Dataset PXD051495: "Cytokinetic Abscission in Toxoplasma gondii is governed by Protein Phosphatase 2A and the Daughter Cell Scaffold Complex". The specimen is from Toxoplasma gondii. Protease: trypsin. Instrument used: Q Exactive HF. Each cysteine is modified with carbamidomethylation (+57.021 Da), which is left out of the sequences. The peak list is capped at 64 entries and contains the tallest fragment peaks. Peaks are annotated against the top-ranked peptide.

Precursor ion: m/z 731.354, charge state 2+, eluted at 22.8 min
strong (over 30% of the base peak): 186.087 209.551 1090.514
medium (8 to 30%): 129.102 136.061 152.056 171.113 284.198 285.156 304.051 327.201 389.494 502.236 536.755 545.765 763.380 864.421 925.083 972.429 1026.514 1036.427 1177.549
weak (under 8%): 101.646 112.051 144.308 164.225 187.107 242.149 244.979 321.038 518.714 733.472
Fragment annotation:
y7 763.380
y8 864.421
y10 1090.514
y10++ 545.765
y11 1177.549
b2 186.087
b3 285.156
y10-CH4SO 1026.514
y10-H2O++ 536.755
internal AGI 242.149
Assignment: ANVSPETM[Oxidation]AGIEAR [90%]
Modified residues: oxidation on M8
Intensity explained: 40%
Cleavages seen: 5 of 13
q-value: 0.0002
Protein: Nuclear factor NF7 (TGME49_248810, S8ES02)
Species: Toxoplasma gondii
Neutral mass: 1460.693 Da
Residues whose order the peaks leave open: A1-N2, P5-E6, M8-R14